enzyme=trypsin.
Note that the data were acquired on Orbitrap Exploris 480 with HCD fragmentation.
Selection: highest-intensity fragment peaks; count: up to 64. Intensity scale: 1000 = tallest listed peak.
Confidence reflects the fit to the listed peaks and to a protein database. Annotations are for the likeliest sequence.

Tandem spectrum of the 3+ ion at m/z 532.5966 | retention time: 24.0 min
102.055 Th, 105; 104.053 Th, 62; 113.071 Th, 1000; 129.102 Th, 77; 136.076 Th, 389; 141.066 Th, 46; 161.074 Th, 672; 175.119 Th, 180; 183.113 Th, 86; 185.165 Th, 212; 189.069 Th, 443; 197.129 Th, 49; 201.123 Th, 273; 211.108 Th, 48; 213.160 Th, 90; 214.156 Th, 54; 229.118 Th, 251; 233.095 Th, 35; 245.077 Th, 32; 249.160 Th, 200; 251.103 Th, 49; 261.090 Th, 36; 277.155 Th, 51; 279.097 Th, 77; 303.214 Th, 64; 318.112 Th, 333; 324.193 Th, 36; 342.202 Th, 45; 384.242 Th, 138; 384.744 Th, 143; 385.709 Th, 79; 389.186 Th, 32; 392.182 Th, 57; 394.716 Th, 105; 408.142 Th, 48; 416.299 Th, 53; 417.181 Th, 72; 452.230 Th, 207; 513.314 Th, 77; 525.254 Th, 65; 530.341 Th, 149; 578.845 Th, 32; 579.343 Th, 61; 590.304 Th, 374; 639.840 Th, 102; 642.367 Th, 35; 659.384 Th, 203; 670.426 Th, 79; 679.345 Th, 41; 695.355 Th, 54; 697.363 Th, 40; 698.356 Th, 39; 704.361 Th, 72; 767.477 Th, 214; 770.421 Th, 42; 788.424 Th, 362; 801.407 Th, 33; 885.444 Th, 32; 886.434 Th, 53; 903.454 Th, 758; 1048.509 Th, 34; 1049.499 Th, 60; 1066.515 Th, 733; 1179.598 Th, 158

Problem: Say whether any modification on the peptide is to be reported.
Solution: None to report.

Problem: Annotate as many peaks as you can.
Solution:
102.055	imm(E)
104.053	imm(M)
136.076	imm(Y)
161.074	a2
175.119	y1
185.165	VI-CO internal
189.069	b2
201.123	EV-CO internal
211.108	EV-H2O internal
213.160	VI internal
229.118	EV internal
233.095	ME-CO internal
245.077	DE internal
249.160	IY-CO internal
251.103	YD-CO internal
261.090	ME internal
277.155	IY internal
279.097	YD internal
303.214	y2
318.112	b3
324.193	EVI-H2O internal
342.202	EVI internal
385.709	y6-H2O++
389.186	a4
392.182	IYD internal
394.716	y6++
408.142	YDE internal
416.299	y3
417.181	b4
452.230	y7++
513.314	y4-NH3
525.254	y8-NH3++
530.341	y4
590.304	y9++
639.840	y10++
659.384	y5
695.355	y11-H2O++
704.361	y11++
770.421	y6-H2O
788.424	y6
885.444	y7-H2O
886.434	y7-NH3
903.454	y7
1048.509	y8-H2O
1049.499	y8-NH3
1066.515	y8
1179.598	y9

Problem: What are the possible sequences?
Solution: GMEVIYDEENLKR (very strong)

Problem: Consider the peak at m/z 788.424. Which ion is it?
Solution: The annotation at m/z 788.424 is y6, which stands for the last 6 residues (EENLKR), charge 1+.

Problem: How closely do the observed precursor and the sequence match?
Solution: The deviation from the calculated m/z of 532.5960 is +1.2 ppm.

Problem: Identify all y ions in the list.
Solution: y1, y2, y3, y4, y5, y6, y7, y8, y9, y10 and y11.

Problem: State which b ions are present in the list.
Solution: b2, b3 and b4.